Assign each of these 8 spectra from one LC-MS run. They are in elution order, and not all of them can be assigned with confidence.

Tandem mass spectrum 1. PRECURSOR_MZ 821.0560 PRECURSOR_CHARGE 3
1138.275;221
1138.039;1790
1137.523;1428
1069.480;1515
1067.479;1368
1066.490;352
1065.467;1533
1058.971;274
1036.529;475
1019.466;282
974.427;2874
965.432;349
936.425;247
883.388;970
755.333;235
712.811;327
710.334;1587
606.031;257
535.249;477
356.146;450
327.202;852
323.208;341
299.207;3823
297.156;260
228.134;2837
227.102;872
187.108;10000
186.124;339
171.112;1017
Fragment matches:
187.108  b2
974.427  y17++
228.134  internal-LN
1137.523  y20++
327.202  internal-VLN
965.432  y17-H2O++
1019.466  b18-NH3++
755.333  y7
Plausible peptides:
1. SVLNVQTSFEKEEVDAYDGSDK isolated at M+1	possible

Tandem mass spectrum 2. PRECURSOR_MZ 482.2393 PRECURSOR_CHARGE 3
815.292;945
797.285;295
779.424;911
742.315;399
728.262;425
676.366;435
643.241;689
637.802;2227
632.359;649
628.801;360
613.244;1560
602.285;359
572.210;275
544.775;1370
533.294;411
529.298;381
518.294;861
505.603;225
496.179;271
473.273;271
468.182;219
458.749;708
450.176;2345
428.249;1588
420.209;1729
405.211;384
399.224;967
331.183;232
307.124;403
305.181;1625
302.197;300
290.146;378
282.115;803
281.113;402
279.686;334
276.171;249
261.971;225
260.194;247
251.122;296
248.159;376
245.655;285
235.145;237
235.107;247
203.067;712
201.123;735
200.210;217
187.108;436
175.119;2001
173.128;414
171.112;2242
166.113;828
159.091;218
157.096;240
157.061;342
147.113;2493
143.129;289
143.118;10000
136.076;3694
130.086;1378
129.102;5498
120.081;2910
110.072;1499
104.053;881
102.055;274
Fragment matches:
143.118  a2
129.102  y1-H2O
120.081  immonium F
147.113  y1
171.112  b2
637.802  y12++
420.209  y4
305.181  y3
110.072  immonium H
130.086  y1-NH3
544.775  y10++
779.424  y7
458.749  y8++
632.359  y6
533.294  y5
248.159  y2
628.801  y12-H2O++
602.285  y11++
Plausible peptides:
1. AVADGDHFVLN(deam)GTK	confident
Explained intensity: 56% | Source protein: Short/branched chain specific acyl-CoA dehydrogenase, mitochondrial (TRIADDRAFT_58518, B3S2X4) | Order not fixed by the main ion series: A1-V2, G5-D6

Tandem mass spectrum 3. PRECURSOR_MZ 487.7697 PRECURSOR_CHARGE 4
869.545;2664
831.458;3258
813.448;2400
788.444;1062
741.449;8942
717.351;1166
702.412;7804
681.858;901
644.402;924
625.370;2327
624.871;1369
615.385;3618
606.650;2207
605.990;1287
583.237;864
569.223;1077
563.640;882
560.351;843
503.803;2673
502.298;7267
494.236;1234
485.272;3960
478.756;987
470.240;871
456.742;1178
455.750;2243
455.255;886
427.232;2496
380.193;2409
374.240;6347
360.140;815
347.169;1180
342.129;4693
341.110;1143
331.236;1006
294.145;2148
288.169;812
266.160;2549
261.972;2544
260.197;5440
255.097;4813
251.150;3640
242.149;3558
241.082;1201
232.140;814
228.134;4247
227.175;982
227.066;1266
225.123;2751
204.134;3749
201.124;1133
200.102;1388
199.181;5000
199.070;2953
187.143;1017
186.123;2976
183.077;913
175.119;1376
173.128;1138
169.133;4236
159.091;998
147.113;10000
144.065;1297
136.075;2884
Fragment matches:
147.113  y1
741.449  y7
260.197  y2
242.149  b2
225.123  b2-NH3
503.803  y9++
869.545  y8
427.232  y15++++
380.193  internal-ELH
625.370  y11++ isotope
624.871  y11++
331.236  y3
644.402  y6
583.237  b5-NH3
560.351  y10++
Plausible peptides:
1. LQEDNVELHKPALEALK isolated at M+1	confident
Explained intensity: 30% | Source protein: 26S proteasome non-ATPase regulatory subunit 2 (TRIADDRAFT_36957, B3RL38) | Order not fixed by the main ion series: L1-Q2, E3-V6, A12-E14

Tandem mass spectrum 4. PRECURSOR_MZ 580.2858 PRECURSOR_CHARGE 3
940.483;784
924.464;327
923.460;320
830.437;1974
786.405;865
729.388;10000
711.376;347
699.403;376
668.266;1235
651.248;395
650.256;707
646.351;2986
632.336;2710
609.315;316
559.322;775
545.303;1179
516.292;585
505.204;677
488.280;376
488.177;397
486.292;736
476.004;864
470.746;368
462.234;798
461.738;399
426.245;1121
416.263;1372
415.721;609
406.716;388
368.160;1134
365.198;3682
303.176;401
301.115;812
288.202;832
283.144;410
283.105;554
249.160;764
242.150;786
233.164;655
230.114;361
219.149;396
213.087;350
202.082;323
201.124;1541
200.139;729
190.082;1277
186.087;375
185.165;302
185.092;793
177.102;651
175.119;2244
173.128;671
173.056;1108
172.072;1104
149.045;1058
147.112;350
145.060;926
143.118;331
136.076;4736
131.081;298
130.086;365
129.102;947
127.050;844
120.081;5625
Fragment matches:
729.388  y6
120.081  immonium F
136.076  immonium Y
365.198  y6++
632.336  y5
175.119  y1
830.437  y7
416.263  y3
668.266  b6
545.303  y4
368.160  internal-GFY
173.056  b2
145.060  a2
301.115  b3
185.092  internal-PS
242.150  internal-LQ
940.483  y8-H2O
650.256  b6-H2O
505.204  b5
415.721  y7++
283.105  b3-H2O
303.176  y2
488.177  b5-NH3
406.716  y7-H2O++
186.087  internal-GQ
470.746  y8-H2O++
230.114  internal-QT
711.376  y6-H2O
609.315  y10-NH3++
Plausible peptides:
1. N(deam)GQGFYLQTPSELQR	probable
Explained intensity: 65% | Source protein: Lethal giant larvae homologue 2 domain-containing protein (TRIADDRAFT_31093, B3S8G3) | Order not fixed by the main ion series: N1-G2, G4-F5, L7-Q8

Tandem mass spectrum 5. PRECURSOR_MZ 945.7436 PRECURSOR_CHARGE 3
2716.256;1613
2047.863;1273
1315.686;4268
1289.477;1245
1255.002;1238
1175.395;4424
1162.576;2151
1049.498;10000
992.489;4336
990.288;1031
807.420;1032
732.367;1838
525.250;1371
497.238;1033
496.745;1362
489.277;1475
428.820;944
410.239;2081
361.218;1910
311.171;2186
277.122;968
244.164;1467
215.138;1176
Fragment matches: nothing assigned
Plausible peptides: unidentified

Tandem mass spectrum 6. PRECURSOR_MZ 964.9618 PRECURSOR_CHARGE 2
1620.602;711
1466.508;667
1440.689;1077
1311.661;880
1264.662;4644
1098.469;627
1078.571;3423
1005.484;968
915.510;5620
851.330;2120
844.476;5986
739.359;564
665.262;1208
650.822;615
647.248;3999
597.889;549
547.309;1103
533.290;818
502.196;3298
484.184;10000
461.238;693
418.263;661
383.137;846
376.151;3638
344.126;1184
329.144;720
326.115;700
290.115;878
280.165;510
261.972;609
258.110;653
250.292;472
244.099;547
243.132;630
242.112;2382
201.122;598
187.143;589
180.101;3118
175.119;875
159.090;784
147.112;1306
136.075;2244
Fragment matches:
484.184  b5-H2O
844.476  y8
915.510  y9
1264.662  y11
647.248  b6-H2O
1078.571  y10
502.196  b5
136.075  immonium Y
851.330  b7
147.112  y1
665.262  b6
344.126  b3
547.309  y5
383.137  b4-H2O
159.090  immonium W
326.115  b3-H2O
243.132  internal-EL
201.122  y2-NH3
Plausible peptides:
1. C(pyrocam)VTGTYWYAPSLSELAK	likely

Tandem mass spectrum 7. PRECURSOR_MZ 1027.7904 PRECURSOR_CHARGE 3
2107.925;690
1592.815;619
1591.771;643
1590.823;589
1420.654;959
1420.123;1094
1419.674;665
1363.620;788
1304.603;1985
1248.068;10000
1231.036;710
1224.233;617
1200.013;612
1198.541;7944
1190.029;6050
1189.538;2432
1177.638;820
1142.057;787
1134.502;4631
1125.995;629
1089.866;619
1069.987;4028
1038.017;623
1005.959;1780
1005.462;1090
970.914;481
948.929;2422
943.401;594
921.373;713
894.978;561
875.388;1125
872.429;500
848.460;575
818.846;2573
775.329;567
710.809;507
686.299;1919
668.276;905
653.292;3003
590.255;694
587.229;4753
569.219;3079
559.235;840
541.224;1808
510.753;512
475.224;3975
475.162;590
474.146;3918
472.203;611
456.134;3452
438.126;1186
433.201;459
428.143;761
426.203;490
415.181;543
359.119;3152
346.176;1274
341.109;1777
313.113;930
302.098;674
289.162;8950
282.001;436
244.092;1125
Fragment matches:
1248.068  y21++
289.162  y2
1198.541  y20++
1190.029  y20-NH3++
587.229  b6
1134.502  y19++
1069.987  y18++
475.224  y4
474.146  b5
456.134  b5-H2O
359.119  b4
569.219  b6-H2O
653.292  y11++
818.846  y14++
1189.538  y20-H2O++
948.929  y16++
1304.603  y22++
686.299  b7
1005.959  y17++ isotope
341.109  b4-H2O
244.092  b3
875.388  y15++
1005.462  y17++
559.235  a6
921.373  y8
590.255  y5
302.098  internal-ADD
1125.995  y19-NH3++
943.401  b9
775.329  y13++
415.181  internal-ADDL
710.809  y12++
Plausible peptides:
1. N(deam)GADDLVQEELFISEDIRDAMEDADNR	confident
Explained intensity: 80% | Source protein: Spectrin beta chain (TRIADDRAFT_32414, B3SAT8) | Order not fixed by the main ion series: N1-A3, I17-D19, A20-E22, A24-D25, N26-R27

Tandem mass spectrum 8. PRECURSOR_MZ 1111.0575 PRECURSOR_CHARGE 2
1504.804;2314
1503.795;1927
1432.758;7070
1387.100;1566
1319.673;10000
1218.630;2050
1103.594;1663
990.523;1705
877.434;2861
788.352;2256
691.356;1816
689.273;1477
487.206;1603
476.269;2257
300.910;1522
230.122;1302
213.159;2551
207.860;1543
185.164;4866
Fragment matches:
1319.673  y11
1432.758  y12
185.164  a2
877.434  y7
213.159  b2
1504.804  y13 isotope
476.269  y4
788.352  b7
1218.630  y10
1503.795  y13
691.356  y6
990.523  y8
1103.594  y9
Plausible peptides:
1. VLEEDMAITDLLWQSLTDK isolated at M+1	confident
Explained intensity: 83% | Source protein: Uncharacterized protein (TRIADDRAFT_60012, B3S725) | Order not fixed by the main ion series: V1-L2, E3-M6, Q14-S15, L16-K19

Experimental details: The specimen is from Trichoplax sp. H2. The digesting enzyme was trypsin. Run on Q Exactive, fragmented with HCD.